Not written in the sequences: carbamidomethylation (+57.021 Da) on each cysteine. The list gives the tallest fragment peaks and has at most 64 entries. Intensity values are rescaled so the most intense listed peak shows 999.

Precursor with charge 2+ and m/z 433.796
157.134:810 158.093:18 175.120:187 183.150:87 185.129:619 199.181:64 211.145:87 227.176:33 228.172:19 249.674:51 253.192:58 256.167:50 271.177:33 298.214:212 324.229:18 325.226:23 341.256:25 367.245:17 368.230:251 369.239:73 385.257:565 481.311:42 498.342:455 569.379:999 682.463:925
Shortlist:
  ALLALPIR - 0.99
Modified residues: none; Formula: C41H75N11O9; Calculated monoisotopic mass: 865.5749 Da; Protein match: Retrotransposon Gag-like protein 8C (RTL8C, A6ZKI3); Protein's organism: Homo sapiens; Precursor neutral mass: 865.577 Da; Stretches of unproven order: A1-L2, P6-I7
Ion assignments: 157.134 -> a2, 158.093 -> y1-NH3, 175.120 -> y1, 183.150 -> int. LP-CO, 185.129 -> b2, 199.181 -> int. LL-CO, 211.145 -> int. LP, 227.176 -> int. LL, 249.674 -> y4 2+, 271.177 -> y2-NH3, 298.214 -> b3, 324.229 -> int. LPI, 367.245 -> y3-H2O, 368.230 -> y3-NH3, 385.257 -> y3, 481.311 -> y4-NH3, 498.342 -> y4, 569.379 -> y5, 682.463 -> y6

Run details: Source organism: Homo sapiens. Proteolysis was carried out with trypsin. Fragmented using HCD.